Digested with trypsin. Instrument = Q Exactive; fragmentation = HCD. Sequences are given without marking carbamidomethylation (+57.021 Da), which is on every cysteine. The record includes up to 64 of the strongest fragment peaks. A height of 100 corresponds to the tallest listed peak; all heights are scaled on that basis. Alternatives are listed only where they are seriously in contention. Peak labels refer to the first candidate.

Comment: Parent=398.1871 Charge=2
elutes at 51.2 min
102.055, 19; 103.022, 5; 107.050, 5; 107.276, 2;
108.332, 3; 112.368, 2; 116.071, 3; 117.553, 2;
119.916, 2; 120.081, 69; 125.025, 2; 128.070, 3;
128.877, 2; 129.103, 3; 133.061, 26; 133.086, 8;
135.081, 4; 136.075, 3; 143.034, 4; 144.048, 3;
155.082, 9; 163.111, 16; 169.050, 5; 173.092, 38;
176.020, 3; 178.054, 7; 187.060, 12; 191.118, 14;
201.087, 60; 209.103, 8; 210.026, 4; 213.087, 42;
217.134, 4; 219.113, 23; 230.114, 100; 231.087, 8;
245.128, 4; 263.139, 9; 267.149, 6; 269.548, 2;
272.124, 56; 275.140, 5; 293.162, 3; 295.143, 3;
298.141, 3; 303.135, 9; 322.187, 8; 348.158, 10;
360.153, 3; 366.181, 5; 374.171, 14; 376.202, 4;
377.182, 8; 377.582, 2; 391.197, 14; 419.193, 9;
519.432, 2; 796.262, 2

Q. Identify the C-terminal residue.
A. Residue: asparagine (N).

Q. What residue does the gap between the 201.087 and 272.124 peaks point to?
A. Peak-to-peak difference 71.037; matches alanine (A), residue mass 71.037.

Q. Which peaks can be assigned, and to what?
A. 102.055: imm(E), 120.081: imm(F), 133.061: y1, 173.092: a2, 191.118: int. AF-CO, 201.087: b2, 213.087: y2-NH3, 217.134: int. FP-CO, 219.113: int. AF, 230.114: y2, 245.128: int. FP, 267.149: int. FF-CO, 272.124: b3, 295.143: int. FF, 348.158: int. EAF, 360.153: y3-NH3, 366.181: int. AFF, 377.182: y3, 391.197: a4, 419.193: b4

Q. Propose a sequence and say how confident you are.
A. AEAFFPN (95%)

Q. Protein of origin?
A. Protein-arginine deiminase type-4 (PADI4, Q9UM07), residues 579 to 585.

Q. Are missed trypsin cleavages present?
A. Missed cleavages: none.